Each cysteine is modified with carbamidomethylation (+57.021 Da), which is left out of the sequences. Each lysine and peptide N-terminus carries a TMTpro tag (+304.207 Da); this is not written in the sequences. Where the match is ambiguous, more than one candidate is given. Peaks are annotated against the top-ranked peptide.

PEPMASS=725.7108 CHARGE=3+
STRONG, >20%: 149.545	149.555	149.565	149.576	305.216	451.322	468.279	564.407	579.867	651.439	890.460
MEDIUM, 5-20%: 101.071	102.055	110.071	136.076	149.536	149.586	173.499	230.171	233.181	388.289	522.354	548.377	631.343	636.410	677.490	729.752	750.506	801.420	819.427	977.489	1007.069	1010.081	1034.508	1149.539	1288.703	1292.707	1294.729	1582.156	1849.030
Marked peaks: y1 +K at 451.322 | y2 +L at 564.407 | y3 +S at 651.439 | y4 +V at 750.506 | b1 +Y at 468.279 | b2 +Y at 631.343 | b4 +TS at 819.427 | b5 +A at 890.460 | b6 +S at 977.489 | b7 +G at 1034.508 | b8 +D at 1149.539 | y10-CH4SO at 1292.707 | b4-H2O at 801.420 | Imm-E at 102.055 | Imm-Y at 136.076 | tag ion at 305.216
Peptide call: YYTSASGDEM[Oxidation]VSLK (0.99)
PTMs: oxidation on M10
Chemical formula: C83[13C]14H153N17[15N]4O32S
Monoisotopic mass: 2174.1062 Da
Share of listed intensity explained: 50%
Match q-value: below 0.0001
From protein: Heat shock protein HSP 90-alpha (Hsp90aa1, P07901)
Residues: 466-479
Protein's organism: Mus musculus
Neutral mass: 2174.111 Da
Order taken from the database: T3-S4, E9-M10

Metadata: Taxon: Mus musculus. Protein digestion was performed with trypsin. Recorded with HCD fragmentation (instrument: Orbitrap Fusion).